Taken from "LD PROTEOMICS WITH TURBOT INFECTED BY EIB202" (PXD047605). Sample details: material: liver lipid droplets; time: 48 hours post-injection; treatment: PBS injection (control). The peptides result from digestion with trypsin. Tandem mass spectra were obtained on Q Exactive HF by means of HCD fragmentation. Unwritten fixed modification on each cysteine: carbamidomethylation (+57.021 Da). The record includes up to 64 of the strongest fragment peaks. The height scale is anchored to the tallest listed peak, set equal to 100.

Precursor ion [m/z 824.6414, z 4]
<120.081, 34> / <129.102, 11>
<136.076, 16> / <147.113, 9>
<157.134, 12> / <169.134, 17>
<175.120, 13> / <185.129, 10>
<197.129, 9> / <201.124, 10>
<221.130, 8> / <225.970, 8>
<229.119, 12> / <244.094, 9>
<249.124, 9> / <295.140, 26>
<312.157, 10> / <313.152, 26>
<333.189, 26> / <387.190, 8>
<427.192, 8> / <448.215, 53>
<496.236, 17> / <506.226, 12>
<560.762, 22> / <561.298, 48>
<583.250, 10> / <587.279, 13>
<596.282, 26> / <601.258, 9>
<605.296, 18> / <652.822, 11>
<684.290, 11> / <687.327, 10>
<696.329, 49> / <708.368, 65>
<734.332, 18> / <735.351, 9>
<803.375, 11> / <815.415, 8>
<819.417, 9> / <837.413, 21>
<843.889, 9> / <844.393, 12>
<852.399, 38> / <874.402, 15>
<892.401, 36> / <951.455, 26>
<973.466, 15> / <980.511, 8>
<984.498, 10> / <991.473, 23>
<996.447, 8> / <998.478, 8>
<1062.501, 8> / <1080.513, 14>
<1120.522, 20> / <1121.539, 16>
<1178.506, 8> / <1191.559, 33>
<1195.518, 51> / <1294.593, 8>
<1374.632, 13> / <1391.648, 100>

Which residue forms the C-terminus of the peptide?
Arginine, i.e. R.

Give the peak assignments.
175.120 = y1, 333.189 = y3, 448.215 = y4, 561.298 = y5, 708.368 = y6, 837.413 = y7, 951.455 = y8, 1080.513 = y9, 1195.518 = y10, 1294.593 = y11, 696.329 = y12++, 852.399 = y15++, 996.447 = y18++, 249.124 = b2, 506.226 = b4, 605.296 = b5, 734.332 = b6, 892.401 = b8, 991.473 = b9, 1120.522 = b10, 1191.559 = b11, 1062.501 = y9-H2O, 1178.506 = y10-NH3, 687.327 = y12-H2O++, 843.889 = y15-NH3++, 587.279 = b5-H2O, 874.402 = b8-H2O, 973.466 = b9-H2O, 1374.632 = b13-NH3, 221.130 = a2, 157.134 = int AL-CO, 169.134 = int PV-CO, 185.129 = int AL, 197.129 = int PV, 201.124 = int LS, 229.119 = int VE, 244.094 = int EN, 295.140 = int PSQ-H2O, 312.157 = int PVD, 313.152 = int PSQ, 387.190 = int VESA, 427.192 = int NPSQ, 684.290 = int PVDENE, 120.081 = F immonium, 844.393 = y15-NH3++ isotope

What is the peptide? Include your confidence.
FTEQVESAVEALSSNPSQPVDENEFIDASR (90%)

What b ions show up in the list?
b2, b4, b5, b6, b8, b9, b10 and b11.

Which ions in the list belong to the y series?
y1, y3, y4, y5, y6, y7, y8, y9, y10, y11, y12, y15 and y18.

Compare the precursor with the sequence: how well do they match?
m/z (calc) = 824.6364; error = +6.1 ppm.